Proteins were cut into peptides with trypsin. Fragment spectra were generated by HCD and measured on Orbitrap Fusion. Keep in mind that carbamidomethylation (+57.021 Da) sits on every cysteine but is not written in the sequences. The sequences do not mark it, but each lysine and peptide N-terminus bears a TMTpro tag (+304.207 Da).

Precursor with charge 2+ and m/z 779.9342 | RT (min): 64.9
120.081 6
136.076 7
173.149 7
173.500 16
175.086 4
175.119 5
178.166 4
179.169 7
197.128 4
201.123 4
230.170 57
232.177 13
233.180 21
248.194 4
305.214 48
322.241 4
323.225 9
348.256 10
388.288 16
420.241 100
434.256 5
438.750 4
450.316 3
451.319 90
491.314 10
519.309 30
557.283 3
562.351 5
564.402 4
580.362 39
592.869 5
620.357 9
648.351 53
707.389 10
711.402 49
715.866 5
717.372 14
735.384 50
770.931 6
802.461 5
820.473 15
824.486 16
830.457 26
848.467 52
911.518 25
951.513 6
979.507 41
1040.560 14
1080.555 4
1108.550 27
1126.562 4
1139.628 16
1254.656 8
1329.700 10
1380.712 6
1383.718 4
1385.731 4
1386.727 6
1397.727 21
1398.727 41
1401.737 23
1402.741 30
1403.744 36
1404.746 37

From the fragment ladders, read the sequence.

Precursor: m/z 779.9342; charge: 2+; neutral mass: 1557.854 Da.

The y ladder begins at 19.018 (water plus a proton) and is read from the C-terminus:
y1 451.319: +432.301 = K(+304.21)
y2 580.362: +129.043 = E
y3 711.402: +131.040 = M
y4 824.486: +113.084 = L/I
y5 911.518: +87.032 = S
y6 1040.560: +129.042 = E
y7 1139.628: +99.068 = V
Intact peptide (MH+) less the final y ion: 419.23 = D with the terminal +304.21

b series, N-terminal end first, starting from the mass of a proton (1.007):
b1 420.241: +419.234 = D with the terminal +304.21
b2 519.309: +99.068 = V
b3 648.351: +129.042 = E
b4 735.384: +87.033 = S
b5 848.467: +113.083 = L/I
b6 979.507: +131.040 = M
b7 1108.550: +129.043 = E
The gap from the last b ion to the whole peptide (MH+, less water) is 432.30, which corresponds to K(+304.21)

Matched peptide: DVESLMEK. Calculated mass: 1557.857 Da. The steps do not tell L from I, so the letters chosen there are not shown by the ladders.

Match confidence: 0.99
Peak identities: 420.241: b1, 451.319: y1, 648.351: b3, 848.467: b5, 735.384: b4, 711.402: y3, 305.214: tag ion, 979.507: b6, 580.362: y2, 519.309: b2, 1108.550: b7, 830.457: b5-H2O, 911.518: y5, 824.486: y4, 1139.628: y7, 820.473: a5, 717.372: b4-H2O, 1040.560: y6, 491.314: a2, 707.389: a4, 620.357: a3, 951.513: a6, 770.931: parent-H2O 2+, 562.351: y2-H2O, 201.123: internal SL, 1080.555: a7